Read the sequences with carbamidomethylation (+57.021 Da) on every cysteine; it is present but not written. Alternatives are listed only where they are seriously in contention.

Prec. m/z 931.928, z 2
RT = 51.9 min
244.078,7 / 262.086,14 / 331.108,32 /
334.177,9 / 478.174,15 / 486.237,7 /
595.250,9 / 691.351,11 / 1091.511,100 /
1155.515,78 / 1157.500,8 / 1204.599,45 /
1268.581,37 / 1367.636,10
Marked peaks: y11 (1155.515); y12 (1268.581); y13 (1367.636); b2 (262.086); b5 (595.250); y7-64 (691.351); b2-18 (244.078); b3-18 (331.108); b4-18 (478.174)
Interpretation: CTSFVLPTSDGGM[+15.9949]VYGR
ID confidence: fairly confident
Modifications: oxidation on M13
Share of listed intensity explained: 56%
Cleavages seen: 4 of 16
Measured neutral mass: 1861.841 Da
Cleavage: one end was not made by the enzyme

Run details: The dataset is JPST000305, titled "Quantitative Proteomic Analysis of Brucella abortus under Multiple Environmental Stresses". The sample material stems from Brucella abortus. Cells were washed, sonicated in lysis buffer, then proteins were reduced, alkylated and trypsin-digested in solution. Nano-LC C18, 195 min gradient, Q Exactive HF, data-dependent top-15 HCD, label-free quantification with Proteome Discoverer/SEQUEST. The protease here was trypsin.